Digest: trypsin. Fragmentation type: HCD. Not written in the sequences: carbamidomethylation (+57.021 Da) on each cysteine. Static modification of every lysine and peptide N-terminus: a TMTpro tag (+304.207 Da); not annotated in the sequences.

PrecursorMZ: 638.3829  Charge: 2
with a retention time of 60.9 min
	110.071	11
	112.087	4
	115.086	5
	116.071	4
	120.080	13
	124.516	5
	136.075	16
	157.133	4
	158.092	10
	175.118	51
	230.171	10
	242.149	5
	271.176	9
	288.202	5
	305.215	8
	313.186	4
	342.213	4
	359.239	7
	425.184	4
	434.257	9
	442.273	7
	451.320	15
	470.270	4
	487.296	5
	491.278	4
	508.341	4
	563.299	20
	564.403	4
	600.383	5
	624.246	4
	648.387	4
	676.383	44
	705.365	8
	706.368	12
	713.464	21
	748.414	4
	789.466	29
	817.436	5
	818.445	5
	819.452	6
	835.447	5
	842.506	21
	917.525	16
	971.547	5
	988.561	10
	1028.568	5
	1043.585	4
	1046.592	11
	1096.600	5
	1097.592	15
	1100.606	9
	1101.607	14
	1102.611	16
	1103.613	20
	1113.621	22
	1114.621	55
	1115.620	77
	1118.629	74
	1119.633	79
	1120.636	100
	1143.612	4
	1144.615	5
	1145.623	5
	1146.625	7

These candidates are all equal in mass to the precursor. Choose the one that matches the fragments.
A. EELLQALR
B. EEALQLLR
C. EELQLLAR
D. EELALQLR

A fits best.

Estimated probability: 99%
Peak annotations: 112.09 -> imm R-NH3; 158.09 -> y1-NH3; 175.12 -> y1; 271.18 -> y2-NH3; 288.20 -> y2; 305.22 -> whole tag; 313.19 -> internal-LQA; 342.21 -> y3-NH3; 359.24 -> y3; 434.26 -> b1; 470.27 -> y4-NH3; 487.30 -> y4; 563.30 -> b2; 600.38 -> y5; 648.39 -> a3; 676.38 -> b3; 713.46 -> y6; 789.47 -> b4; 842.51 -> y7; 917.53 -> b5; 988.56 -> b6